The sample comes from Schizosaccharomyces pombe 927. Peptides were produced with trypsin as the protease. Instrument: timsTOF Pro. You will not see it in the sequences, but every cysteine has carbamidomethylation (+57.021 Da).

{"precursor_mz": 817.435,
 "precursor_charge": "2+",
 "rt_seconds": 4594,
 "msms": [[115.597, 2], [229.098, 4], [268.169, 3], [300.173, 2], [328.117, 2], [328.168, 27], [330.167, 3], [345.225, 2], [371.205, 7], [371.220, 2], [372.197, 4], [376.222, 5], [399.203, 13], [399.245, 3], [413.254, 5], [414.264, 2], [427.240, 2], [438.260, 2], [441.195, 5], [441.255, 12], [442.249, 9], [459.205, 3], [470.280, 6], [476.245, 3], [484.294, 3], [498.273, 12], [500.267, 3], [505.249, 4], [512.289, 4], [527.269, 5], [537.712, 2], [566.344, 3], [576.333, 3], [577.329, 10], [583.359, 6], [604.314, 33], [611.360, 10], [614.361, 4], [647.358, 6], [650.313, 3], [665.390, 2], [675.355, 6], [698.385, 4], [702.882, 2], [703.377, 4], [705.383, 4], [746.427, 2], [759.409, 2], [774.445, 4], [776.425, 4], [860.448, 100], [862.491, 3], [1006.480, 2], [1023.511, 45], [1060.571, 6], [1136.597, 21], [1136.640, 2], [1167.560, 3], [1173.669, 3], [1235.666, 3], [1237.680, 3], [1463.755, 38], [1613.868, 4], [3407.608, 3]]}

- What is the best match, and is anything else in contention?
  {"VAPMVLYPISSTEAR": 0.99}

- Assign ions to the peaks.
  268.169 → b3
328.168 → internal-PMV
376.222 → internal-VLY
399.203 → b4
441.255 → internal-PMVL
470.280 → a5
476.245 → y4
498.273 → b5
604.314 → internal-PMVLY
611.360 → b6
650.313 → y6
860.448 → y8
1006.480 → y9-NH3
1023.511 → y9
1136.597 → y10
1235.666 → y11
1463.755 → y13

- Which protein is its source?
  Squalene epoxidase erg1 (erg1, Q9C1W3), residues 211 to 225.

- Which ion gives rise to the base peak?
  It is y8 at m/z 860.448: the last 8 residues (PISSTEAR), charge 1+.

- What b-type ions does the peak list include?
  b3, b4, b5 and b6.